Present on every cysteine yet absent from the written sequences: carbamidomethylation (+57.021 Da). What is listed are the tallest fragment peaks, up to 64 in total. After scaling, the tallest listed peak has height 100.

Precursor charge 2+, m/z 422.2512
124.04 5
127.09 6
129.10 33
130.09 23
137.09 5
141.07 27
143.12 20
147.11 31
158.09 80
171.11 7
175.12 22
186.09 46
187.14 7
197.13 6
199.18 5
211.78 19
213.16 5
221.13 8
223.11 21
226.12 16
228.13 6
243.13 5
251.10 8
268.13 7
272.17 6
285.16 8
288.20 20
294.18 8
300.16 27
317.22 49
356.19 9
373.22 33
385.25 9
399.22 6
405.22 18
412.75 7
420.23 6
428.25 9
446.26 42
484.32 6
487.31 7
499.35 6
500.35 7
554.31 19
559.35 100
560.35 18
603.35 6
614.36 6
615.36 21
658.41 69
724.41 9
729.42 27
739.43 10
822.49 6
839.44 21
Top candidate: NAVLEGLK
Posterior probability: 0.99
Lower-ranked matches: none
Explained intensity: 56% | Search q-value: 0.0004 | Source protein: ATP-dependent DNA helicase RecG (recG, Q577Y0) | Measured neutral mass: 842.488 Da | Stretches of unproven order: N1-A2, G6-L7
Marked peaks:
147.11: y1 +K
317.22: y3 +GL
446.26: y4 +E
559.35: y5 +L
658.41: y6 +V
186.09: b2 +NA
285.16: b3 +V
129.10: y1-H2O
130.09: y1-NH3
428.25: y4-H2O
268.13: b3-NH3
158.09: a2
143.12: int(AV-CO)
171.11: int(AV)
213.16: int(VL)
243.13: int(LE)
300.16: int(LEG)
399.22: int(VLEG)

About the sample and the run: Organism of origin: Brucella abortus. Cells were washed, sonicated in lysis buffer, then proteins were reduced, alkylated and trypsin-digested in solution. Nano-LC C18, 195 min gradient, Q Exactive HF, data-dependent top-15 HCD, label-free quantification with Proteome Discoverer/SEQUEST. Recorded for this sample: strain: 104-M; material: cells. Enzyme used for proteolysis: trypsin.